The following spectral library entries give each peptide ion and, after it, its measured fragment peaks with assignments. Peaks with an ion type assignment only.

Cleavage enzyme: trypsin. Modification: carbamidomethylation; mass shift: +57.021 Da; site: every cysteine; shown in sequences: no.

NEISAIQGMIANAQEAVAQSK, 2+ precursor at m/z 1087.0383
-----
426.191 ... 40% b4-H2O
427.182 ... 30% b4-NH3
433.237 ... 100% y4
515.243 ... 58% b5
603.343 ... 55% y6
628.320 ... 40% b6
732.377 ... 54% y7
860.441 ... 38% y8
931.480 ... 50% y9
944.466 ... 23% b9
1045.526 ... 24% y10
1116.576 ... 24% y11
1229.667 ... 26% y12
1417.712 ... 96% y14
-----
How sure: 0.99